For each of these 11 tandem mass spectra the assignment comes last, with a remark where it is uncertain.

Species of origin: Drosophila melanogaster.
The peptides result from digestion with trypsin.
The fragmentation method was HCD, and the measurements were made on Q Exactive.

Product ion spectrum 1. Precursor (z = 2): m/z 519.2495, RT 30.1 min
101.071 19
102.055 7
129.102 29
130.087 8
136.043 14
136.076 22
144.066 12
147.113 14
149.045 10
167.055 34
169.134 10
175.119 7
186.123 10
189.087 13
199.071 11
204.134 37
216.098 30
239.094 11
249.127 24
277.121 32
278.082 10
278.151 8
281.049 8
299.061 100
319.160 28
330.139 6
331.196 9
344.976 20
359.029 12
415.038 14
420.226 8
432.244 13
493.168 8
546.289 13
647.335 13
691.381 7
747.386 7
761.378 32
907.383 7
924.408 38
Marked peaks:
129.102	y1-H2O+
130.087	y1-NH3+
147.113	y1+
186.123	y2-H2O+
204.134	y2+
249.127	a2+
277.121	b2+
319.160	y3+
330.139	internal NTN
432.244	y4+
493.168	internal M[Dioxidation]NTN
546.289	y5+
647.335	y6+
761.378	y7+
907.383	y8-NH3+
924.408	y8+
Best hit: IM[Dioxidation]NTNIDGK
Conf.: probable, 90%

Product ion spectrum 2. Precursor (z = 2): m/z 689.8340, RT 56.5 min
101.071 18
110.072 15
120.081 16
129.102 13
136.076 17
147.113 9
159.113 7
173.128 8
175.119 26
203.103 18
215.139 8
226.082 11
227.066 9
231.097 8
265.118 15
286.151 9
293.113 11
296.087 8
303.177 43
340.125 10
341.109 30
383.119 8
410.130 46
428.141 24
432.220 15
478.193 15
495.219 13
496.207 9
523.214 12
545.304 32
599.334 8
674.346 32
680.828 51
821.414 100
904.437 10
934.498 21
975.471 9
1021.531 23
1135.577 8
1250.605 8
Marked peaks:
101.071	a1+
120.081	immonium F
175.119	y1+
226.082	b2-H2O+
227.066	b2-NH3+
286.151	y2-NH3+
303.177	y2+
340.125	b3-H2O+
341.109	b3-NH3+
428.141	b4-NH3+
432.220	y3+
545.304	y4+
674.346	y5+
680.828	parent-H2O++
821.414	y6+
934.498	y7+
1021.531	y8+
1135.577	y9+
1250.605	y10+
Best hit: QN[Deamidated]NSIFELEQR
Conf.: secure, 98%

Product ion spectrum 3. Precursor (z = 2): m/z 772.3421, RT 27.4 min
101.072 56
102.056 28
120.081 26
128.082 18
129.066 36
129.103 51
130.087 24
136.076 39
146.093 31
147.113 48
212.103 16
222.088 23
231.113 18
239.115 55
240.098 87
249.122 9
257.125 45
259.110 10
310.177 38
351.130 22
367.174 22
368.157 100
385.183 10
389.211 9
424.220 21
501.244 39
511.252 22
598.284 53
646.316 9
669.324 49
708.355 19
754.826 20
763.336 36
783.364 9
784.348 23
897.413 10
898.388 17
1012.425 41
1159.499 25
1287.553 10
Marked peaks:
101.072	a1+
120.081	immonium F
129.103	y1-H2O+
130.087	y1-NH3+
136.076	immonium Y
147.113	y1+
239.115	b2-H2O+
240.098	b2-NH3+
257.125	b2+
310.177	y2+
367.174	b3-H2O+
368.157	b3-NH3+
385.183	b3+
424.220	y3+
511.252	y4+
598.284	y5+
669.324	y6+
763.336	parent-H2O++
784.348	y7+
898.388	y8+
1012.425	y9+
1159.499	y10+
1287.553	y11+
Best hit: QQQFNNN[Deamidated]ASSNYK
Conf.: probable, 85%
Runners-up: QQQFNN[Deamidated]NASSNYK (outside chance, 10%)
Too few site-determining ions to place the modification firmly.

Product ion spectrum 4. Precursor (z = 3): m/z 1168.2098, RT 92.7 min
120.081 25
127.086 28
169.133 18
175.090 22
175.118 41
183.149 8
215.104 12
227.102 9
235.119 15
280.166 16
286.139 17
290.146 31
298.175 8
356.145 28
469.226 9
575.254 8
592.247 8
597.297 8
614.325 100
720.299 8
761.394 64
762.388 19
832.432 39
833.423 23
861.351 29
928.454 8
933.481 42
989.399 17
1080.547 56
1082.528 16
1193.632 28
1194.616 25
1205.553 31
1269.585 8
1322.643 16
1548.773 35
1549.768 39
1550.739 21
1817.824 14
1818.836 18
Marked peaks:
120.081	immonium F
175.090	a2+
175.118	y1+
227.102	internal PE
235.119	internal PH
290.146	y2+
356.145	internal PEE
469.226	internal PEEI
597.297	y5-NH3+
614.325	y5+
761.394	y6+
832.432	y7+
933.481	y8+
1080.547	y9+
1193.632	y10+
1205.553	y22++
1269.585	y24++
1548.773	y13+
1549.768	y13+ isotope
Best hit: AMDNGLFTLGAPHN[Deamidated]AGDGPDPEEIFTAFPINDR with an M+2 precursor
Conf.: probable, 85%

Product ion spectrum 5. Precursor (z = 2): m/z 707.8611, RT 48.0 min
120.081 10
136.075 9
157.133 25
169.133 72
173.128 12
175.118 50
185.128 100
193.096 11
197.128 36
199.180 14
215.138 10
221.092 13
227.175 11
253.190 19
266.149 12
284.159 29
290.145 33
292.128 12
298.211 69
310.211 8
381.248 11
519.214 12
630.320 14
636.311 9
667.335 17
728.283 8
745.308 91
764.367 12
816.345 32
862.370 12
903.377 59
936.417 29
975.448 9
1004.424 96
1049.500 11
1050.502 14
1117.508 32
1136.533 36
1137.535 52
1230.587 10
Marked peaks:
157.133	a2+
175.118	y1+
185.128	b2+
197.128	internal LT-H2O
199.180	internal LL-CO
215.138	internal LT
227.175	internal LL
290.145	y2+
298.211	b3+
519.214	y4+
728.283	y6-NH3+
745.308	y6+
816.345	y7+
903.377	y8+
1004.424	y9+
1117.508	y10+
1230.587	y11+
Best hit: IALLTSAPENN[Deamidated]DR
Conf.: favoured, 80%
Runners-up: IALLTSAPEN[Deamidated]NDR (outside chance, 20%)
Too few site-determining ions to place the modification firmly.

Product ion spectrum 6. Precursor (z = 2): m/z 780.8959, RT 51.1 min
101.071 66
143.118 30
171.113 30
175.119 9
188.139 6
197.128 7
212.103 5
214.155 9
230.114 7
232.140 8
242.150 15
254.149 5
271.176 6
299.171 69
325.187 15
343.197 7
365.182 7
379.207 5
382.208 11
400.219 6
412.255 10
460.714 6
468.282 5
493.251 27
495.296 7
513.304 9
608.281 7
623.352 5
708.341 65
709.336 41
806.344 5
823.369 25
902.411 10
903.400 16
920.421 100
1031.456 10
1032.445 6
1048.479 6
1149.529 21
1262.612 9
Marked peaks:
101.071	immonium Q
143.118	a2+
171.113	b2+
175.119	y1+
212.103	internal PN
214.155	internal LQ-CO
230.114	internal TQ
232.140	y2+
242.150	internal LQ
271.176	a3+
299.171	b3+
325.187	internal QLT-H2O
343.197	internal QLT
379.207	y3+
412.255	b4+
460.714	y8++
493.251	y4+
495.296	b5-H2O+
513.304	b5+
608.281	y5+
623.352	b6-H2O+
806.344	y7-NH3+
823.369	y7+
902.411	y8-H2O+
903.400	y8-NH3+
920.421	y8+
1031.456	y9-NH3+
1048.479	y9+
1149.529	y10+
1262.612	y11+
Best hit: GLQLTQPNTN[Deamidated]NFGR
Conf.: favoured, 65%
Runners-up: GLQLTQPN[Deamidated]TNNFGR (outside chance, 25%)
Too few site-determining ions to place the modification firmly.

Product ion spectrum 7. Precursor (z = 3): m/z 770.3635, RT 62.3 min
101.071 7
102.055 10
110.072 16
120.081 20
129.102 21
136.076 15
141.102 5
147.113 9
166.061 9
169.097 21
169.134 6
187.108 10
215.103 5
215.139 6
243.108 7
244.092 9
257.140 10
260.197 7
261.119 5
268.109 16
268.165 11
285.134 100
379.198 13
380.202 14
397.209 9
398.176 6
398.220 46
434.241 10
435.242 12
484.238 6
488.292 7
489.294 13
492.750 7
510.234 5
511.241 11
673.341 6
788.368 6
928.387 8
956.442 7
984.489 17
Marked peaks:
101.071	immonium Q
102.055	immonium E
110.072	immonium H
120.081	immonium F
141.102	internal PA-CO
169.097	internal PA
187.108	internal VD-CO
215.103	internal VD
243.108	y2-H2O+
244.092	y2-NH3+
257.140	a2+
261.119	y2+
268.165	internal PAV
285.134	b2+
397.209	internal PAVE
398.176	y3+
398.220	b3+
484.238	y8-NH3++
492.750	y8++
673.341	y5+
788.368	y6+
984.489	y8+
Best hit: FHIPAVESAEEDPVDKFHQN
Conf.: probable, 90%

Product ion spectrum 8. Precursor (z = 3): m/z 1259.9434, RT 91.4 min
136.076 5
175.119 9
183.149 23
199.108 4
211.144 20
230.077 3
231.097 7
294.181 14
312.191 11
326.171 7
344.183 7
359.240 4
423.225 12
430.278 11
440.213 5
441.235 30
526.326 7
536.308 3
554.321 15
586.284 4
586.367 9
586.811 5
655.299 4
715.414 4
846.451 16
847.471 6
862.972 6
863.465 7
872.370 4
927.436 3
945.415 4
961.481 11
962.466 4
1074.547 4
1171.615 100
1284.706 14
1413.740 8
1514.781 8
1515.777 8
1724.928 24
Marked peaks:
136.076	immonium Y
175.119	y1+
183.149	internal IP-CO
211.144	internal IP
230.077	internal DN
231.097	internal TE
294.181	internal PIT-H2O
312.191	internal PIT
326.171	internal DIP
344.183	internal ITE
359.240	y3+
430.278	y4+
441.235	internal PITE
554.321	internal PITEL
586.367	y6+
715.414	y7+
846.451	y8+
862.972	y16++
872.370	b10-H2O+
961.481	y9+
1171.615	y11+
1284.706	y12+
1413.740	y13+
1514.781	y14+
1515.777	y14+ isotope
1724.928	y16+
Best hit: STP[Oxidation]TASGASNADQYDNIDDIPITELPLDMEGVAALR with an M+1 precursor
Conf.: favoured, 80%
Runners-up: STPTASGASNADQYDNIDDIP[Oxidation]ITELPLDMEGVAALR with an M+1 precursor (outside chance, 10%)
Too few site-determining ions to place the modification firmly.

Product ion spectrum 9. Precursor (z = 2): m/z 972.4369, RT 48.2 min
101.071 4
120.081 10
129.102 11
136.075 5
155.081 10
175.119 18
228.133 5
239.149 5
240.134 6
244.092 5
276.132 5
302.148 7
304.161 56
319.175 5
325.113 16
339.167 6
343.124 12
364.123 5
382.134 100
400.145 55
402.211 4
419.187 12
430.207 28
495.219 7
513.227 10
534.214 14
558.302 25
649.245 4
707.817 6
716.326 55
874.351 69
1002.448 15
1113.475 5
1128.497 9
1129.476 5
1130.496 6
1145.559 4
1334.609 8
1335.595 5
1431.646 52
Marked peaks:
101.071	immonium Q
120.081	immonium F
155.081	internal PG
175.119	y1+
244.092	internal QD
276.132	internal FQ
302.148	internal PGF
304.161	y2+
325.113	b4-H2O+
343.124	b4+
382.134	b5-H2O+
400.145	b5+
419.187	y3+
430.207	internal PGFQ
495.219	b6-H2O+
513.227	b6+
534.214	y4+
558.302	internal PGFQK
649.245	y5+
707.817	y12-NH3++
716.326	y12++
874.351	y7+
1002.448	y8+
1113.475	y9-NH3+
1130.496	y9+
1431.646	y12+
Best hit: SN[Ammonia-loss]GTGLPGFQKPQDDDER
Conf.: favoured, 70%

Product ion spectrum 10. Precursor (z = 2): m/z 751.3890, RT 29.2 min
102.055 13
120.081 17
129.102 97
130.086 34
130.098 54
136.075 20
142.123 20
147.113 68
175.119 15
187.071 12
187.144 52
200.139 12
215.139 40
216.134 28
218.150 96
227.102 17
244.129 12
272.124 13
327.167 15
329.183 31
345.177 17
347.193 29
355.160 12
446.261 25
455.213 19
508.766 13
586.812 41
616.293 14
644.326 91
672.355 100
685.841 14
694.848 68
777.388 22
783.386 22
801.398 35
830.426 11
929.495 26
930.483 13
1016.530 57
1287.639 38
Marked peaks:
102.055	immonium E
129.102	y1-H2O+
130.086	y1-NH3+
147.113	y1+
187.144	a2+
200.139	y2-H2O+
215.139	b2+
216.134	internal SK
218.150	y2+
227.102	internal EP
244.129	internal GVS
272.124	internal N[Deamidated]GV
327.167	internal SKE-H2O
329.183	y3-H2O+
345.177	internal SKE
347.193	y3+
446.261	y4+
455.213	internal EPEV
508.766	y9++
586.812	y11++
644.326	y12++
672.355	y6+
685.841	y13-H2O++
694.848	y13++
783.386	y7-H2O+
801.398	y7+
830.426	b8+
929.495	y8+
1016.530	y9+
1287.639	y12+
Best hit: LTN[Deamidated]GVSKEPEVEAK
Conf.: secure, 99%

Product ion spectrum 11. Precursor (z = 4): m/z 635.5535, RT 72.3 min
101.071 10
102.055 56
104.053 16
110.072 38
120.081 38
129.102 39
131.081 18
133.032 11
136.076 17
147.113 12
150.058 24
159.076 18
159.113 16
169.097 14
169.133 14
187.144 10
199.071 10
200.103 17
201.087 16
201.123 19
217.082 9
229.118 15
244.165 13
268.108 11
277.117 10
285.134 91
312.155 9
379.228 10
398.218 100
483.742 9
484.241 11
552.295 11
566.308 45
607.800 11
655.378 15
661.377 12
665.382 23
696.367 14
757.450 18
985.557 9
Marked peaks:
101.071	immonium Q
102.055	immonium E
104.053	immonium M
110.072	immonium H
120.081	immonium F
131.081	internal SA-CO
150.058	y1+
159.076	internal SA
169.097	internal PA
199.071	internal ES-H2O
201.087	internal AE
201.123	internal VE-CO
217.082	internal ES
229.118	internal VE
285.134	b2+
312.155	internal DPV
398.218	b3+
484.241	internal PAVES
566.308	b5+
607.800	y10++
665.382	b6+
Best hit: FHIPAVESAEEDPVDKFHQNVM
Conf.: probable, 90%